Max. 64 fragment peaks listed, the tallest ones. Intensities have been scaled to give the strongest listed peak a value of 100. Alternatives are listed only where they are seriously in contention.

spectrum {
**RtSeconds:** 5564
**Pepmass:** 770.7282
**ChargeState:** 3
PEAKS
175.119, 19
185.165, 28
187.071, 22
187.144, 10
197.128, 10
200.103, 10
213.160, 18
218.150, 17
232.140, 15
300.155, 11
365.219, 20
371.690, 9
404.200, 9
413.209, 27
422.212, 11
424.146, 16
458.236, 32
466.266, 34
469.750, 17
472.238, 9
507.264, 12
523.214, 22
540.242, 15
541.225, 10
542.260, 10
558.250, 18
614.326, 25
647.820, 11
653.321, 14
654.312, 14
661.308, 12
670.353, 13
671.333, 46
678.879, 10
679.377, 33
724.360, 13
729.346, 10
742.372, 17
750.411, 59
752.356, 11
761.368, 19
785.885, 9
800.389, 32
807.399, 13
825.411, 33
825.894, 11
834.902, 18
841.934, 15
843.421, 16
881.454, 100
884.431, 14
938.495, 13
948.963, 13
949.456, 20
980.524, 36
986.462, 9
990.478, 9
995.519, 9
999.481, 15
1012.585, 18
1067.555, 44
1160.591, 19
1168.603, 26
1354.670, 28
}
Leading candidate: QADGSVIATLGETSVMANVTFAK (99%)
Chemical formula: C99H164N26O35S
Explained intensity: 56%
Bond coverage: 15 of 22
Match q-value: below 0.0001
Protein: Polyribonucleotide nucleotidyltransferase (pnp, A1B5P9)
Taxon: Paracoccus denitrificans
Precursor neutral mass: 2309.163 Da
Order not fixed by the main ion series: Q1-A2, D3-V6, G11-E12, N18-V19, A22-K23
Peaks accounted for:
| m/z | ion |
|---|---|
| 185.165 | internal VI-CO |
| 187.071 | internal AD |
| 200.103 | b2 |
| 213.160 | internal VI |
| 218.150 | y2 |
| 300.155 | internal LGE |
| 365.219 | y3 |
| 466.266 | y4 |
| 540.242 | b6-H2O |
| 541.225 | b6-NH3 |
| 558.250 | b6 |
| 653.321 | b7-H2O |
| 654.312 | b7-NH3 |
| 671.333 | b7 |
| 679.377 | y6 |
| 724.360 | b8-H2O |
| 742.372 | b8 |
| 750.411 | y7 |
| 825.411 | b9-H2O |
| 843.421 | b9 |
| 881.454 | y8 |
| 938.495 | b10-H2O |
| 980.524 | y9 |
| 995.519 | b11-H2O |
| 1067.555 | y10 |
| 1168.603 | y11 |
| 1354.670 | y13 |

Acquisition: The sample originates from Paracoccus denitrificans SD1. Recorded for this sample: material: cells. The peptides come from proteins digested with trypsin. Instrument and fragmentation method: Orbitrap Exploris 480, HCD.